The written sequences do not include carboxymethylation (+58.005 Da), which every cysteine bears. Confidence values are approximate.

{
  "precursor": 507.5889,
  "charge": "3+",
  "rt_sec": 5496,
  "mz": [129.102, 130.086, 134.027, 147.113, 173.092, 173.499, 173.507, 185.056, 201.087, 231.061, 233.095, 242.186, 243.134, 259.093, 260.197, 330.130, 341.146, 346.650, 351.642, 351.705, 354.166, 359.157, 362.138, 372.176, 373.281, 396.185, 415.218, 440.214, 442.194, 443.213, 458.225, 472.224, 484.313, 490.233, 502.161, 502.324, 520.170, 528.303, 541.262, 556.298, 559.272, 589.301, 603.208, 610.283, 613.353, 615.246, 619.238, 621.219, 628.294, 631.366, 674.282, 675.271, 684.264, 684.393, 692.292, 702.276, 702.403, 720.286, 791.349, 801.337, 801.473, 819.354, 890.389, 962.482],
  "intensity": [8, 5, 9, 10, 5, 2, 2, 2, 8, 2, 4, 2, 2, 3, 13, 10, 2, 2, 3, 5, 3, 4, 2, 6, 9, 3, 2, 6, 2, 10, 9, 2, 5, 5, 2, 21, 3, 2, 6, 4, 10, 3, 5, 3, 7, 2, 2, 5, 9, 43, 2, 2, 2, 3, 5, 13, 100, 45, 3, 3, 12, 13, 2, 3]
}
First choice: DDKVTCVAEELLK (near certain)
Modified residues: only the fixed ones
Elemental formula: C64H109N15O25S
Calculated monoisotopic mass: 1519.7440 Da
Precursor mass error: +0.6 ppm
Explained intensity: 85%
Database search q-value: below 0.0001
Order not fixed by the main ion series: none
Ion assignments:
702.40,y6
720.29,b6
631.37,y5
502.32,y4
819.35,b7
702.28,b6-H2O
260.20,y2
801.47,y7
559.27,b5
443.21,internal-AEEL
330.13,internal-AEE
147.11,y1
373.28,y3
458.23,b4
201.09,internal-AE
129.10,y1-H2O
613.35,y5-H2O
440.21,b4-H2O
541.26,b5-H2O
372.18,internal-EEL
173.09,internal-AE-CO
692.29,a6
130.09,y1-NH3
490.23,internal-KVTC
484.31,y4-H2O
351.71,y6++
359.16,b3
259.09,internal-EE
354.17,internal-EEL-H2O
684.39,y6-H2O
801.34,b7-H2O
351.64,b6-H2O++
962.48,y8
890.39,b8
243.13,internal-EL
362.14,internal-VTC
242.19,y2-H2O
341.15,b3-H2O
231.06,b2

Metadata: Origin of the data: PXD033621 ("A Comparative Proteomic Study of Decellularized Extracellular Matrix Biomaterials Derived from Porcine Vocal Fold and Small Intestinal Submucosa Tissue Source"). Taxonomy: Sus scrofa. Experimental condition: material: vocal fold; treatment: native (not decellularized). Proteins were proteolysed with trypsin. The instrument in this experiment was Orbitrap Fusion.